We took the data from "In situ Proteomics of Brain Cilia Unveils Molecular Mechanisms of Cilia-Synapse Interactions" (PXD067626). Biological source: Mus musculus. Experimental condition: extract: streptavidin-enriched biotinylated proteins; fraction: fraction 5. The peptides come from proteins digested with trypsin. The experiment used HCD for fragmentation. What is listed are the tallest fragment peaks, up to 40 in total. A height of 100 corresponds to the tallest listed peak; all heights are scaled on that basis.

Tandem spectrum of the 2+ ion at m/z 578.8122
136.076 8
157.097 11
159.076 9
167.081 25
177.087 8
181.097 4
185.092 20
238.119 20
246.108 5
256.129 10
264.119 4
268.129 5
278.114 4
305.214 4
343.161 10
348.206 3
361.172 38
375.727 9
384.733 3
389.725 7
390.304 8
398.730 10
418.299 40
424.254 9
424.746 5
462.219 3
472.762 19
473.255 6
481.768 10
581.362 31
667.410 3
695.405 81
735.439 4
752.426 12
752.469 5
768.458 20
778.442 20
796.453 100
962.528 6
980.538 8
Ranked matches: {"(+304.21)-IYNTPSAS": "99%"}
Backbone bonds with an ion: 6 of 7 | Observed mass: 1155.610 Da | Specificity: one end was not made by the enzyme
Labelled peaks:
136.076  immonium Y
157.097  int PS-CO
159.076  y2-H2O
167.081  int PS-H2O
177.087  y2
185.092  int PS
238.119  int PSA-H2O
246.108  y3-H2O
256.129  int PSA
264.119  y3
278.114  int YN
305.214  intact tag
343.161  y4-H2O
361.172  y4
390.304  a1
418.299  b1
462.219  y5
581.362  b2
667.410  a3
695.405  b3
768.458  a4
778.442  b4-H2O
796.453  b4
962.528  b6-H2O
980.538  b6